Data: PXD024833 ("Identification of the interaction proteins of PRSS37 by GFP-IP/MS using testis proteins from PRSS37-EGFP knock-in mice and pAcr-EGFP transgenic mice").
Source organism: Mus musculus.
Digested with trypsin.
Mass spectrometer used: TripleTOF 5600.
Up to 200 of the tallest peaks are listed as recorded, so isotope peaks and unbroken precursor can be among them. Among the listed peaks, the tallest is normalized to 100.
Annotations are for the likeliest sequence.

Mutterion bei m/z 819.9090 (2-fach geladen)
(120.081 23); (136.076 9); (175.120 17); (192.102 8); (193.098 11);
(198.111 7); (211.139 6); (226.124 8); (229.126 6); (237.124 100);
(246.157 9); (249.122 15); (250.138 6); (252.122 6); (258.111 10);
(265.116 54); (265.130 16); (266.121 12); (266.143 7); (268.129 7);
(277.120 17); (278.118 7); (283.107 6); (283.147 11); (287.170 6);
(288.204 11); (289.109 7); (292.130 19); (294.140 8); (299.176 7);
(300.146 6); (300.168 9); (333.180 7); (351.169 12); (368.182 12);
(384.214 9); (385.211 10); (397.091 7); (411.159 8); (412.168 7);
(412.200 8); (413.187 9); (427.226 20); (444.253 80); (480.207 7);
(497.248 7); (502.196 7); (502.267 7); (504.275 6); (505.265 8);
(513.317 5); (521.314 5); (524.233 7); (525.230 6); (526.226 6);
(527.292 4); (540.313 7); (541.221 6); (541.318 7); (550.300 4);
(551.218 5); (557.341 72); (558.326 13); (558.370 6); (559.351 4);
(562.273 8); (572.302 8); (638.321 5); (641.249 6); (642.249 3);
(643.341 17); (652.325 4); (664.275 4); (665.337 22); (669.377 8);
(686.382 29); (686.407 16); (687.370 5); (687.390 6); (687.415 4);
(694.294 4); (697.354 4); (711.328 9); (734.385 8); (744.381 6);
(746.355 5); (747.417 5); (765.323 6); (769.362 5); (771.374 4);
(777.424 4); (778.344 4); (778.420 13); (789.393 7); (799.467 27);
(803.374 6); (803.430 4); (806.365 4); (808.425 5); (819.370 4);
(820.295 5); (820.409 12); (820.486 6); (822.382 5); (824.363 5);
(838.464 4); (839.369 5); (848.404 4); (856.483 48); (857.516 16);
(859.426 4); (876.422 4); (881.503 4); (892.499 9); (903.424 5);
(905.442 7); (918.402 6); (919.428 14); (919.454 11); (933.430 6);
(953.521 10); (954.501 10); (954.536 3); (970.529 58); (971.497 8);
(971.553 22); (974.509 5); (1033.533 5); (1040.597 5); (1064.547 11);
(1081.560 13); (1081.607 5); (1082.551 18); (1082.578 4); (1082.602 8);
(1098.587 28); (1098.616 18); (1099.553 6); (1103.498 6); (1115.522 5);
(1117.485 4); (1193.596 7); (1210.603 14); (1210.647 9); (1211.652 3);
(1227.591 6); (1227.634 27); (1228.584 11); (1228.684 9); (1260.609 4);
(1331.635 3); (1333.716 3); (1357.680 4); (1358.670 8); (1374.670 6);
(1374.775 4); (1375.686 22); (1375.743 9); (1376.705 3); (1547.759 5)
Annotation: y1 +R (175.120), y2 +A (246.157), y4 +PT (444.253), y5 +L (557.341), y6 +E (686.382), y7 +L (799.467), y8 +G (856.483), y9 +N (970.529), y10 +Q (1098.587), y11 +E (1227.634), b2 +TY (265.116), b4 +FE (541.221), y2-NH3 (229.126), y4-NH3 (427.226), y5-NH3 (540.313), y8-H2O (838.464), y9-NH3 (953.521), y10-NH3 (1081.560), y11-NH3 (1210.603), y12-NH3 (1357.680), b6-H2O (765.323), a2 (237.124), int FE-CO (249.122), int FE (277.120), immonium F (120.081), immonium Y (136.076), b2 M+1 (266.121), y6 M+1 (687.390)
Best match: TYFEQNGLELPTAR - 0.99
Chemical formula: C73H111N19O24; Monoisotopic mass: 1637.8049 Da; Mass error: -0.9 ppm; Explained intensity: 42%; Protein: Coiled-coil domain-containing protein 39 (Ccdc39, Q9D5Y1); Location: 857-870; Species: Mus musculus; Precursor neutral mass: 1637.803 Da